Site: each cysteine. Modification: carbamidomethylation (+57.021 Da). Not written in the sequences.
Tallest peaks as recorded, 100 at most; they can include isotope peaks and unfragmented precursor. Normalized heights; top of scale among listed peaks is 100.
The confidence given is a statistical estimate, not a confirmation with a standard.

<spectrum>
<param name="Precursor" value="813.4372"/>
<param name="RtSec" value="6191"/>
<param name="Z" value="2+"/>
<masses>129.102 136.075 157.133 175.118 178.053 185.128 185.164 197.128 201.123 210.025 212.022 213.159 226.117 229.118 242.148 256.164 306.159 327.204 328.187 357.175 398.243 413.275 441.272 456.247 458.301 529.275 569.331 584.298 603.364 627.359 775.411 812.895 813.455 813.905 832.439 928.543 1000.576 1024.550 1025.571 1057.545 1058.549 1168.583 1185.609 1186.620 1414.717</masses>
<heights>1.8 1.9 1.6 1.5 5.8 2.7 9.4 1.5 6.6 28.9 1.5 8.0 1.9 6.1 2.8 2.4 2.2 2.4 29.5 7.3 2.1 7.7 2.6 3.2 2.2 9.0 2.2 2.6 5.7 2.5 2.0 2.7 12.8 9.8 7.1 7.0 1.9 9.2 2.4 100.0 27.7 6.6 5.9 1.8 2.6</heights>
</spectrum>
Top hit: LVDLQPQGGDALIMR
Confidence: very high
Theoretical neutral mass: 1624.8607 Da
Mass error: -0.5 ppm
Matched intensity: 72%
Bonds covered: 9 of 14
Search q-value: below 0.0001
Protein: EAL domain-containing protein (PA1433, Q9I3R4)
Protein's organism: Pseudomonas aeruginosa
Neutral mass: 1624.860 Da
Stretches of unproven order: L1-V2, P6-Q7, G9-D10, A11-I13
Peak assignments:
ion	m/z
y1	175.118
y2	306.159
y5	603.364
y7	775.411
y8	832.439
y10	1057.545
y10^2	529.275
y11	1185.609
b2	213.159
b3	328.187
b4	441.272
b5	569.331
y11-NH3	1168.583
y11-H2O^2	584.298
a2	185.164
a4	413.275
int. AL-CO	157.133
int. AL	185.128
int. DL-CO	201.123
int. QP	226.117
int. DL	229.118
int. LQ	242.148
int. DLQ	357.175
int. VDLQ	456.247
y10 isotope	1058.549
y11 isotope	1186.620

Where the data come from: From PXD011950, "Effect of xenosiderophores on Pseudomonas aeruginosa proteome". Organism of origin: Pseudomonas aeruginosa PAO1. Sample conditions: strain: PAO1; material: cell lysate; medium: iron-starvation medium. Proteins were proteolysed with trypsin. The instrument used was Q Exactive.